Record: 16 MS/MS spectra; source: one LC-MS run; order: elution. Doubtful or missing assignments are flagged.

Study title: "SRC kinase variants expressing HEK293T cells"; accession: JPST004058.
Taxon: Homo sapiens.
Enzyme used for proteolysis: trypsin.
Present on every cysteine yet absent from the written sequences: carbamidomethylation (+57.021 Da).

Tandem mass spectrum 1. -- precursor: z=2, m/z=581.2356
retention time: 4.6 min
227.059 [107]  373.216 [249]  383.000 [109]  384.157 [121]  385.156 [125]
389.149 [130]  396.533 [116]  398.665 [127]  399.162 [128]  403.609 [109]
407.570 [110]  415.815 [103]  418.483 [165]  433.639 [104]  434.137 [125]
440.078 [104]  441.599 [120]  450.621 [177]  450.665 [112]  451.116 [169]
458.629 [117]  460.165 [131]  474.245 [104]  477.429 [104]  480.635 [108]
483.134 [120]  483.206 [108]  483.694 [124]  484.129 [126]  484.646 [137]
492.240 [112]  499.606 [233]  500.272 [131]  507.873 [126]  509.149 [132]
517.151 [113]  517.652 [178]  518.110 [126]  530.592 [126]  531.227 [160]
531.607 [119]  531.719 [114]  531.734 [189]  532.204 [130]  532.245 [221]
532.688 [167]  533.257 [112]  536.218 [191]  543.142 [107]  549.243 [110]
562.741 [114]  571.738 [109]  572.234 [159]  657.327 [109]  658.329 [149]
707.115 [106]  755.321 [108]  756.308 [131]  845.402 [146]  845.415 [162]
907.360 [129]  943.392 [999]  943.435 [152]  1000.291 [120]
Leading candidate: AM[+15.9949]STSQS[+79.9663]PTR
How sure: 70%
Lower-ranked matches: AM[+15.9949]STS[+79.9663]QSPTR, probability 20%
Taxon: Homo sapiens
Peaks accounted for (top candidate):
- 373.22: y3
- 389.15: b4-H2O
- 532.25: parent-H3PO4++
- 572.23: parent-H2O++
- 657.33: y6-H3PO4
- 755.32: y6
- 845.42: y8-H3PO4
- 943.39: y8

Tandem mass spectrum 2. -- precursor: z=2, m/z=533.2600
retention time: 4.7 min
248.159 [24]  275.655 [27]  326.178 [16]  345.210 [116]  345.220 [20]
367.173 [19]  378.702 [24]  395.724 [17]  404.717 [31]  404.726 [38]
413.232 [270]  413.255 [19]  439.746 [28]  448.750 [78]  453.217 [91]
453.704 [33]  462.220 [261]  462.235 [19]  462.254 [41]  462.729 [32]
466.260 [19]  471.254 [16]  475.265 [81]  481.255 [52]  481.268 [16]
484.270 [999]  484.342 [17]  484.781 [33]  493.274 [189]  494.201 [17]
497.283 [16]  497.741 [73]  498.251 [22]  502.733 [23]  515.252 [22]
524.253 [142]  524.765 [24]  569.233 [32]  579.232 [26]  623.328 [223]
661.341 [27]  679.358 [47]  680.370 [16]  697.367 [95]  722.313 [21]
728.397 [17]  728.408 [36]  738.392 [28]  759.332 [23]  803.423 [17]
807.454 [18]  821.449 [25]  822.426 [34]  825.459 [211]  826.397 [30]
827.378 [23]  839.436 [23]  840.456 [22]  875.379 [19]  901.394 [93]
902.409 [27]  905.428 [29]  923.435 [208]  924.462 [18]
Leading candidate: AAPTRGS[+79.9663]PTK
How sure: 99%
Modifications: phosphorylation on S7
Matched intensity: 69%
Taxon: Homo sapiens
Peaks accounted for:
- 248.16: y2
- 345.21: y3
- 413.23: y8-H3PO4++
- 448.75: y9-H3PO4++
- 453.22: y8-H2O++
- 453.70: y8-NH3++
- 462.22: y8++
- 471.25: y5-H3PO4
- 484.27: parent-H3PO4++
- 494.20: y4-H2O
- 497.28: b5
- 497.74: y9++
- 524.25: parent-H2O++
- 569.23: y5
- 579.23: int. PTRGS[+79.9663]
- 623.33: b7-H3PO4
- 728.41: y7-H3PO4
- 825.46: y8-H3PO4
- 901.39: b9-H2O
- 905.43: y8-H2O
- 923.44: y8

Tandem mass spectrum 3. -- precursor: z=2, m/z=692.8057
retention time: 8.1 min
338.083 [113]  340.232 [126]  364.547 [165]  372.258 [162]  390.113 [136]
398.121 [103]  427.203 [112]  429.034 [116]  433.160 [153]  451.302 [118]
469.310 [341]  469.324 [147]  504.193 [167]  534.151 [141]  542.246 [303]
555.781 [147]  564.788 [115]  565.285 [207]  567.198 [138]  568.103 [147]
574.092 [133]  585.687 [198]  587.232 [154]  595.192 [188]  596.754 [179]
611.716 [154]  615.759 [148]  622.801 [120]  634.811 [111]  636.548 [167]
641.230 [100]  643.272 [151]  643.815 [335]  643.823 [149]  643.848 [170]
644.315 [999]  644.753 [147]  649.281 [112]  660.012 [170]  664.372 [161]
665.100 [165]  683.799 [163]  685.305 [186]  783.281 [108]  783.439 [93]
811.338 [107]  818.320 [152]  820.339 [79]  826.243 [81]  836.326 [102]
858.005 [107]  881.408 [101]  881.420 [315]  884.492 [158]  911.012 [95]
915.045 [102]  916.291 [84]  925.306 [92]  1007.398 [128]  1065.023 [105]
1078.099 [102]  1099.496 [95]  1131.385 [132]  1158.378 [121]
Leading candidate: ASEDTTSGS[+79.9663]PPKK
How sure: 75%
Lower-ranked matches: ASEDTTS[+79.9663]GSPPKK, probability 10%; ASEDTT[+79.9663]SGSPPKK, probability 5%
Taxon: Homo sapiens
Peaks accounted for (top candidate):
- 372.26: y3
- 451.30: y4-H2O
- 469.31: y4
- 504.19: b5
- 587.23: b6-H2O
- 643.82: parent-H3PO4++
- 683.80: parent-H2O++
- 783.44: y8-H3PO4
- 818.32: b9-H3PO4
- 881.41: y8
- 916.29: b9

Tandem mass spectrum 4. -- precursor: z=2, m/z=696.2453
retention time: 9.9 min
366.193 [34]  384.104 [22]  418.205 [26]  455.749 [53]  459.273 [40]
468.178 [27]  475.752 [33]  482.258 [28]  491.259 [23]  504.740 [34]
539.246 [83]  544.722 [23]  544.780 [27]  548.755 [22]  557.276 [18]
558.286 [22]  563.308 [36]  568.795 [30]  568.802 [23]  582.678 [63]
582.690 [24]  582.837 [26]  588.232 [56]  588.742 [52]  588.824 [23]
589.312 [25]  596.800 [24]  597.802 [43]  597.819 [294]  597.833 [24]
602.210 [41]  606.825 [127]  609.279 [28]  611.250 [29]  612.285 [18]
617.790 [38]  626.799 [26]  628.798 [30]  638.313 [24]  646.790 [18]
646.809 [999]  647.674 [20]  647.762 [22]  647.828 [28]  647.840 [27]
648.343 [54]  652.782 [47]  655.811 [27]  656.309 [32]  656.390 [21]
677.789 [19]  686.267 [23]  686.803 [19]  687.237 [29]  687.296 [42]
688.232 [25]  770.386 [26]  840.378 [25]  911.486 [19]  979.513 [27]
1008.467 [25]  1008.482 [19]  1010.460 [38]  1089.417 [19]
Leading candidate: NLHDDSCY[+79.9663]CK
How sure: 40%
Lower-ranked matches: NLHDDS[+79.9663]CYCK, probability 15%
Peaks accounted for (top candidate):
- 582.68: y8++
- 687.24: parent-H2O++

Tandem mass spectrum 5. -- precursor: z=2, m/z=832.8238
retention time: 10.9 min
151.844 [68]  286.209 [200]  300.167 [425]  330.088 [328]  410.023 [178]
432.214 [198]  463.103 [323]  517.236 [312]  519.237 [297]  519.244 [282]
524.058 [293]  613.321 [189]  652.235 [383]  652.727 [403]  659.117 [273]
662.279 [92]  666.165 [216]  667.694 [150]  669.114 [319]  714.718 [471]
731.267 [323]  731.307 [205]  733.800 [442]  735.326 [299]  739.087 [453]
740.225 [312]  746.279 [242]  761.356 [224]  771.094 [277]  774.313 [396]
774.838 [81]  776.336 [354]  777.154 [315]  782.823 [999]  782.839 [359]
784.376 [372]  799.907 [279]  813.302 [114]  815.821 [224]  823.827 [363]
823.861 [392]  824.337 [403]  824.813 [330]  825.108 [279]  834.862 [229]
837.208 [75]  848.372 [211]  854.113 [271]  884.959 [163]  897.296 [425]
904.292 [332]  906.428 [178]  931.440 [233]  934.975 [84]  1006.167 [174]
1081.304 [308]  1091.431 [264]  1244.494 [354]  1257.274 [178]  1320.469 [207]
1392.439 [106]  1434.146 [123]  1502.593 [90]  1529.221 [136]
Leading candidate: SSGISS[+79.9663]QNSSTSDGDR
How sure: 25%
Lower-ranked matches: SSGISSQNSSTS[+79.9663]DGDR, probability 10%; SSGIS[+79.9663]SQNSSTSDGDR, probability 10%; SSGISSQNSS[+79.9663]TSDGDR, probability 5%
Peaks accounted for (top candidate):
- 432.21: b5
- 652.24: y12-NH3++
- 823.83: parent-H2O++
- 824.34: y8
- 1320.47: y12

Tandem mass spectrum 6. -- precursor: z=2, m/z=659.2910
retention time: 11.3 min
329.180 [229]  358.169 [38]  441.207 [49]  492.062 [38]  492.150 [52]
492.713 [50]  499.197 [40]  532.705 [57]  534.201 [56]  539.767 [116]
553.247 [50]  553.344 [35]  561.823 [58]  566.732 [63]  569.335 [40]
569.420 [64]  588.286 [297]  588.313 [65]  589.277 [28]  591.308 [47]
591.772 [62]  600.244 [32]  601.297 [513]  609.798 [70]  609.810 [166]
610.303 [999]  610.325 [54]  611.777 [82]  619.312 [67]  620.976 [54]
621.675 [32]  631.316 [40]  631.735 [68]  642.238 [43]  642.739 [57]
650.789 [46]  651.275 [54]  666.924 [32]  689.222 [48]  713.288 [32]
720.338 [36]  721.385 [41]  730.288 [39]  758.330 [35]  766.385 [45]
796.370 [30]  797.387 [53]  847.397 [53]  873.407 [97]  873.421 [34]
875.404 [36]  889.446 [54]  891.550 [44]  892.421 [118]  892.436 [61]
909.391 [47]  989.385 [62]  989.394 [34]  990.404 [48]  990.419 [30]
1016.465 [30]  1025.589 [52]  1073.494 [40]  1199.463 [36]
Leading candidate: KAEPYETS[+79.9663]QGK
How sure: 80%
Lower-ranked matches: KAEPYET[+79.9663]SQGK, probability 15%
Taxon: Homo sapiens
Peaks accounted for (top candidate):
- 329.18: b3
- 499.20: y4
- 600.24: y5
- 610.30: parent-H3PO4++
- 631.32: y6-H3PO4
- 650.79: parent-NH3++
- 989.39: y8
- 1016.47: b9-H3PO4
- 1073.49: b10-H3PO4

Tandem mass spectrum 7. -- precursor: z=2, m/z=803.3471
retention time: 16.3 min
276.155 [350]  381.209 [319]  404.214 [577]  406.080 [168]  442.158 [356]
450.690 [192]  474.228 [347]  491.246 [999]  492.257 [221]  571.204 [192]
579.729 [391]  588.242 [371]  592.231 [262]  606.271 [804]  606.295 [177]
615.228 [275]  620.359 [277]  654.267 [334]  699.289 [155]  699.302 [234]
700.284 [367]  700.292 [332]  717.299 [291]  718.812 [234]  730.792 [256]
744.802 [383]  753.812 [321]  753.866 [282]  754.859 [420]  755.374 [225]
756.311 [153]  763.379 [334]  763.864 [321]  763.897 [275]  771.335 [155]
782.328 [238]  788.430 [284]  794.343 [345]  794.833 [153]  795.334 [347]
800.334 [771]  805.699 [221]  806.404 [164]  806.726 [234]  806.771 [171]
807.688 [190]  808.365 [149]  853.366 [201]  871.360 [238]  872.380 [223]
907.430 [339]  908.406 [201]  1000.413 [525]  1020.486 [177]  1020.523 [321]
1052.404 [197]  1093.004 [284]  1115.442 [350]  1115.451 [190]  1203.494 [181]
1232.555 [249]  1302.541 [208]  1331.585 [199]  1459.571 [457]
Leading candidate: GRY[+79.9663]EITAEDSQEK
How sure: 99%
Modifications: phosphorylation on Y3
Matched intensity: 33%
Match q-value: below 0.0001
Taxon: Homo sapiens
Peaks accounted for:
- 276.16: y2
- 404.21: y3
- 491.25: y4
- 606.27: y5
- 699.29: b5
- 717.30: y6-H2O
- 782.33: b6-H2O
- 794.34: parent-H2O++
- 794.83: parent-NH3++
- 800.33: b6
- 853.37: b7-H2O
- 1000.41: b8
- 1020.49: y9
- 1115.44: b9
- 1459.57: b12

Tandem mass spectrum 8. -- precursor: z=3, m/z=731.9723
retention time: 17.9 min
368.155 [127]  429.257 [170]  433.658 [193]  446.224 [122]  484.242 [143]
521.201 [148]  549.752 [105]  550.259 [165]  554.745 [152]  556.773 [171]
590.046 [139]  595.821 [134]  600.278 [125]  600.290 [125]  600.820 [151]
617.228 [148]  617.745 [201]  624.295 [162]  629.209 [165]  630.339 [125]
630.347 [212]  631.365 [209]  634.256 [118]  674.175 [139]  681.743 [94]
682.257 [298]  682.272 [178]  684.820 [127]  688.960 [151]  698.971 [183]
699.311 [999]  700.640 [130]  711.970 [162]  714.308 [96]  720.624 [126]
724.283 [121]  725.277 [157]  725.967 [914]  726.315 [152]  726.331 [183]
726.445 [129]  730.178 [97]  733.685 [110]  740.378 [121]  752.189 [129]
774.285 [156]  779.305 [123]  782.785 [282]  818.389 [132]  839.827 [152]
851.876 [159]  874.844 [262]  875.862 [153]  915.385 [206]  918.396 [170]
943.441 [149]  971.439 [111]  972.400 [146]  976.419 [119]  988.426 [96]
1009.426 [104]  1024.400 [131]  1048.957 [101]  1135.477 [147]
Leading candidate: [-17.0265]-QRGSETGSET[+79.9663]HESDLAPSDK
How sure: 45%
Lower-ranked matches: [-17.0265]-QRGSETGS[+79.9663]ETHESDLAPSDK, probability 20%; [-17.0265]-QRGSETGSETHES[+79.9663]DLAPSDK, probability 15%; [-17.0265]-QRGS[+79.9663]ETGSETHESDLAPSDK, probability 5%
Taxon: Homo sapiens
Peaks accounted for (top candidate):
- 446.22: y4
- 549.75: y10++
- 617.23: b11++
- 630.35: y6
- 681.74: b12++
- 682.27: b7-NH3
- 699.31: b7
- 725.28: b13++
- 725.97: parent-H2O+++
- 782.79: b14++
- 874.84: b16++
- 915.39: b9
- 943.44: y9-H2O
- 1024.40: b19++
- 1135.48: b11-H3PO4

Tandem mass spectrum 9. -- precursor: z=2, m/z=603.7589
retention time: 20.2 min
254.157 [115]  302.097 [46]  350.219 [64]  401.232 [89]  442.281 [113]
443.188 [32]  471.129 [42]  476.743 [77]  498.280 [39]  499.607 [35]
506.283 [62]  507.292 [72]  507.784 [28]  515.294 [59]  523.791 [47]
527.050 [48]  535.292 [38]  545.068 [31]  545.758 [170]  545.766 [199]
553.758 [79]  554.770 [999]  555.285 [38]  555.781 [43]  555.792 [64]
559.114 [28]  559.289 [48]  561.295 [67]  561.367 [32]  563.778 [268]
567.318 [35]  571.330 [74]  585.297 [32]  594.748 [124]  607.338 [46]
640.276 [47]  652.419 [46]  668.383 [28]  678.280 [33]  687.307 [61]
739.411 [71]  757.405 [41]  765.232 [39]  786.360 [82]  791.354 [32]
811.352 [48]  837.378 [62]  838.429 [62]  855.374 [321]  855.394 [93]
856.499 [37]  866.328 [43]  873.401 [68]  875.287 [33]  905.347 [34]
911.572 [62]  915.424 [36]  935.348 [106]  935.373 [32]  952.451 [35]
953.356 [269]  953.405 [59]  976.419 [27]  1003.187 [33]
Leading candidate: RPS[+79.9663]TY[+79.9663]GIPR
How sure: 90%
Lower-ranked matches: RPST[+79.9663]Y[+79.9663]GIPR, probability 5%
Modifications: phosphorylation on S3 and phosphorylation on Y5
Matched intensity: 42%
Taxon: Homo sapiens
Peaks accounted for (top candidate):
- 254.16: b2
- 442.28: y4
- 554.77: parent-H3PO4++
- 594.75: parent-H2O++
- 765.23: b5
- 786.36: y6
- 837.38: b7-H3PO4
- 855.37: y7-H3PO4
- 935.35: b7
- 953.36: y7

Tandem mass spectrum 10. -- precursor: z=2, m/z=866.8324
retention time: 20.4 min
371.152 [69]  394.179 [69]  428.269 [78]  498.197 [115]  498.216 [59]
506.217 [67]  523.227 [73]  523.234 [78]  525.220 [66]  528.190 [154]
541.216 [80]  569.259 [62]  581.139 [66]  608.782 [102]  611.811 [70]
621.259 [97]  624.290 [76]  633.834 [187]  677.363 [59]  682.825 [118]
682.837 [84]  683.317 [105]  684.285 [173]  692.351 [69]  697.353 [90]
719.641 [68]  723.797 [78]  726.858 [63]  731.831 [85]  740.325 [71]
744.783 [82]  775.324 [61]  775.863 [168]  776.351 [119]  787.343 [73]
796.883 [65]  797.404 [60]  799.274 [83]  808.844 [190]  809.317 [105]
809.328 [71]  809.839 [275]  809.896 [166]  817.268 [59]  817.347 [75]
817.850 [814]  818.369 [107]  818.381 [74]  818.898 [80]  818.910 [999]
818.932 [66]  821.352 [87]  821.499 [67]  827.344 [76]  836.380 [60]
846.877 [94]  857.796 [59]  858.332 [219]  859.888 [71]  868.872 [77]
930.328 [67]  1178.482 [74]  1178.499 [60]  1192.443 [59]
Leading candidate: DGDMHS[+79.9663]SSLTVECSK
How sure: 60%
Lower-ranked matches: DGDMHSS[+79.9663]SLTVECSK, probability 15%; DGDMHSSS[+79.9663]LTVECSK, probability 10%; DGDMHSSSLT[+79.9663]VECSK, probability 10%
Taxon: Homo sapiens
Peaks accounted for (top candidate):
- 394.18: y3
- 523.23: y4
- 608.78: y11-H3PO4++
- 621.26: b12-H3PO4++
- 731.83: y13-H3PO4++
- 744.78: b14-H3PO4++
- 799.27: b8-H3PO4
- 809.32: y14++
- 817.85: parent-H3PO4++
- 858.33: parent-NH3++
- 1192.44: b11-H2O

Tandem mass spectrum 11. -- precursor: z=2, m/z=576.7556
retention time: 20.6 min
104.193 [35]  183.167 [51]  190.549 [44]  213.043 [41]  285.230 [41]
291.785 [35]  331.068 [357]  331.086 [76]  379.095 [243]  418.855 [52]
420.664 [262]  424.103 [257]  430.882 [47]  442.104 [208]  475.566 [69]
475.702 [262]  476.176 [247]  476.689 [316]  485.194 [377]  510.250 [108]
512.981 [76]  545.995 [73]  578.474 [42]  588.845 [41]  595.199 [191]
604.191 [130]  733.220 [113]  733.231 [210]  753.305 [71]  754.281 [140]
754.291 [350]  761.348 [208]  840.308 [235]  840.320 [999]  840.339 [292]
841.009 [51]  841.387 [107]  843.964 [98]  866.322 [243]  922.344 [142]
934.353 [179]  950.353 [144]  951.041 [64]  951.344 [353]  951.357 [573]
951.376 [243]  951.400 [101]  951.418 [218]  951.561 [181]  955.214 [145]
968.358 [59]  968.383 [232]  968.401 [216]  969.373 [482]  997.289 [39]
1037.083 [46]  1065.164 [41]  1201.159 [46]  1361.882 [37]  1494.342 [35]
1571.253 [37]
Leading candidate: ALQSY[+79.9663]YEAK
How sure: 70%
Peaks accounted for:
- 420.66: y6++
- 476.18: y7-NH3++
- 510.25: y4
- 840.32: y6
- 950.35: y7-H2O
- 951.34: y7-NH3
- 968.38: y7

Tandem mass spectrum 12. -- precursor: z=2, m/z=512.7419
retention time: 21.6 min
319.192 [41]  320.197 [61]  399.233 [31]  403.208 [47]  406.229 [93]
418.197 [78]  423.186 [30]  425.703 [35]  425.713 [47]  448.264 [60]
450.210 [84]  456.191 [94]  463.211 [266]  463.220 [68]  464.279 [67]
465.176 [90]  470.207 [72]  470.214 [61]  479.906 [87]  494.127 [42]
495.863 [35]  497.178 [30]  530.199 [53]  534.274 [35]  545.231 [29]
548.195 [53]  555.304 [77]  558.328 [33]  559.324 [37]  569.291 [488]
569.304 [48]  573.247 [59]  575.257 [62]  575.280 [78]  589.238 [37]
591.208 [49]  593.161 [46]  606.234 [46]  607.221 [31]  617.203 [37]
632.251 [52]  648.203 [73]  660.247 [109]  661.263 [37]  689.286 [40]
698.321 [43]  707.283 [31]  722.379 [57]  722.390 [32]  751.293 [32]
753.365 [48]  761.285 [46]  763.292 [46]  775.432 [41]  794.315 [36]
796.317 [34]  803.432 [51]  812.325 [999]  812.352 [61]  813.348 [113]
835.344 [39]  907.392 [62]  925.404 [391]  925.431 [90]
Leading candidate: VLY[+79.9663]YSATK
How sure: 99%
Modifications: phosphorylation on Y3
Matched intensity: 46%
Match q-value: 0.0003
Taxon: Homo sapiens
Peaks accounted for:
- 319.19: y3
- 406.23: y4
- 423.19: int. YSAT
- 456.19: b3
- 463.21: y7++
- 569.29: y5
- 794.32: y6-H2O
- 812.33: y6
- 907.39: y7-H2O
- 925.40: y7

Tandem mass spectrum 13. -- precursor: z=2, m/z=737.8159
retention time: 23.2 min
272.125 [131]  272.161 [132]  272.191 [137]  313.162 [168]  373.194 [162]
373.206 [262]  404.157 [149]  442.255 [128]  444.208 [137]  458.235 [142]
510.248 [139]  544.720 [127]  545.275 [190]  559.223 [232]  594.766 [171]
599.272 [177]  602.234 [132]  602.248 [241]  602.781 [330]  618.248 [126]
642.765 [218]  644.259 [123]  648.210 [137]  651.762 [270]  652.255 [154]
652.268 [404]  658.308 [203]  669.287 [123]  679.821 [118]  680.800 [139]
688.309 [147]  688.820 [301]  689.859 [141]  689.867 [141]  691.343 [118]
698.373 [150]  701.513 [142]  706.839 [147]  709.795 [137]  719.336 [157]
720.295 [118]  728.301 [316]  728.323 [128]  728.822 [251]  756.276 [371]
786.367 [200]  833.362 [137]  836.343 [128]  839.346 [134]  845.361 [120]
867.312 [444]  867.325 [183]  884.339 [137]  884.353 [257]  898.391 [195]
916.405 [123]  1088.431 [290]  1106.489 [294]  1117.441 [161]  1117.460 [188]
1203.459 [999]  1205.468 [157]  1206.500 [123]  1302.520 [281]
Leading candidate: TAVDGFQSES[+79.9663]PEK
How sure: 90%
Modifications: phosphorylation on S10
Matched intensity: 45%
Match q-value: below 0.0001
Taxon: Homo sapiens
Peaks accounted for:
- 272.13: int. VDG
- 272.16: b3
- 373.21: y3
- 444.21: b5
- 544.72: y9++
- 602.23: y10++
- 602.78: y11-H3PO4++
- 642.77: y11-H2O++
- 651.76: y11++
- 652.27: y11++ iso1
- 658.31: y6-H3PO4
- 688.82: parent-H3PO4++
- 691.34: a7
- 719.34: b7
- 756.28: y6
- 786.37: y7-H3PO4
- 867.31: y7-NH3
- 884.34: y7
- 1088.43: y9
- 1203.46: y10
- 1302.52: y11

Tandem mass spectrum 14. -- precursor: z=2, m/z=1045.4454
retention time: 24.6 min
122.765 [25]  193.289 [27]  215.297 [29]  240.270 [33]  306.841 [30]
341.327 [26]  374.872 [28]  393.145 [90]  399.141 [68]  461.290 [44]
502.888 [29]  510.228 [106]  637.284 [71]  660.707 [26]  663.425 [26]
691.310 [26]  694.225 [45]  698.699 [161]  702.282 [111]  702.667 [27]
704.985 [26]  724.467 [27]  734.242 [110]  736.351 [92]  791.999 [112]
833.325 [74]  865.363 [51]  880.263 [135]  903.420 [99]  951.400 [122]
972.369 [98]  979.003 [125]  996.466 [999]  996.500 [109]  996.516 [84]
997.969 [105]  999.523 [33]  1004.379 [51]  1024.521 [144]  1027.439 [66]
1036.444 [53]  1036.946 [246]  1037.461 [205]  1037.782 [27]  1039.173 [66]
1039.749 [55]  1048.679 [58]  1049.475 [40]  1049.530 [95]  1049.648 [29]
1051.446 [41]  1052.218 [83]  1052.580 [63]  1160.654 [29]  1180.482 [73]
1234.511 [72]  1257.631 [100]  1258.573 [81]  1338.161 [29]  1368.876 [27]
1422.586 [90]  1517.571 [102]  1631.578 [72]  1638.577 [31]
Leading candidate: STPSHGS[+79.9663]VSSLNSTGSLS[+79.9663]PK
How sure: 60%
Lower-ranked matches: STPSHGS[+79.9663]VSSLNSTGS[+79.9663]LSPK, probability 10%
Peaks accounted for (top candidate):
- 510.23: b5
- 691.31: b15-H3PO4++
- 734.24: b7
- 833.33: b8
- 951.40: y18++
- 996.47: parent-H3PO4++
- 1036.44: parent-H2O++
- 1036.95: parent-NH3++
- 1234.51: b12
- 1422.59: b14

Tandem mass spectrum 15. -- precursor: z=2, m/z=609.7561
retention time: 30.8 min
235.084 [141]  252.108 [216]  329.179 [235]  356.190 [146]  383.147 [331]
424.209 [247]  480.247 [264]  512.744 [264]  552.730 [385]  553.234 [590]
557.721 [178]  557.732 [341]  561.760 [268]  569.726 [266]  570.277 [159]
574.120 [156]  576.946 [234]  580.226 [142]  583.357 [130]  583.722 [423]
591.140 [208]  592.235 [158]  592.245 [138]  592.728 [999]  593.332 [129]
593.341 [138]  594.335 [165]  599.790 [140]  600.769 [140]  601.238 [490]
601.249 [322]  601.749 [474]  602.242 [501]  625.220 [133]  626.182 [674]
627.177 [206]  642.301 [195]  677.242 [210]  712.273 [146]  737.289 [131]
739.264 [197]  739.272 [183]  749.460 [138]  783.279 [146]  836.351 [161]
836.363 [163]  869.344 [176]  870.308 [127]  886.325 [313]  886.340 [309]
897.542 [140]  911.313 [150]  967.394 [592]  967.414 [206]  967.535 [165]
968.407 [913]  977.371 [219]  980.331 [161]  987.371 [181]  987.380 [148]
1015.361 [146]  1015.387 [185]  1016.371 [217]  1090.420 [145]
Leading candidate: NHMY[+79.9663]LFEGK
How sure: 99%
Modifications: phosphorylation on Y4
Matched intensity: 27%
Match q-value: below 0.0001
Taxon: Homo sapiens
Peaks accounted for:
- 235.08: b2-NH3
- 252.11: b2
- 383.15: b3
- 480.25: y4
- 552.73: y8++
- 593.33: y5
- 601.24: parent-NH3++
- 625.22: int. HMY[+79.9663]L
- 626.18: b4
- 739.26: b5
- 836.36: y6
- 886.33: b6
- 967.39: y7
- 987.38: a7
- 1015.39: b7

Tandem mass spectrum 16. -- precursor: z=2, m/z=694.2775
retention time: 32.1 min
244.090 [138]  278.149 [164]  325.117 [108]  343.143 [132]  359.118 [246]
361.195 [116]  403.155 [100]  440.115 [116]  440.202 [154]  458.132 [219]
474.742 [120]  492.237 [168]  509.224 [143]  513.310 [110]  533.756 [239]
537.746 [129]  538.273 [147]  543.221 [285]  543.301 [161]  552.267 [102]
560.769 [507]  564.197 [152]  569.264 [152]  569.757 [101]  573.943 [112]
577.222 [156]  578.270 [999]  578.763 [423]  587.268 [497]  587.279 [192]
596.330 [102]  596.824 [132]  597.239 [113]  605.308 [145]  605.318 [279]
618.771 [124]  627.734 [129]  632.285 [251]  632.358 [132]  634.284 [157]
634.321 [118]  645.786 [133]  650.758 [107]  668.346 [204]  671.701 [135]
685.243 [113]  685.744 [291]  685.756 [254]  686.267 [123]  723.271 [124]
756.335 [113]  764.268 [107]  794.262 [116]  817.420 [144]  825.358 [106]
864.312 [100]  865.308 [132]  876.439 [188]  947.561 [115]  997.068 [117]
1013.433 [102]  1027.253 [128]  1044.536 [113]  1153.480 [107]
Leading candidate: SQGS[+79.9663]PMDPMVMK
How sure: 90%
Modifications: phosphorylation on S4
Matched intensity: 11%
Taxon: Homo sapiens
Peaks accounted for:
- 278.15: y2
- 440.12: b4
- 509.22: y9-H3PO4++
- 537.75: y10-H3PO4++
- 605.32: y5
- 650.76: y11++
- 685.76: parent-NH3++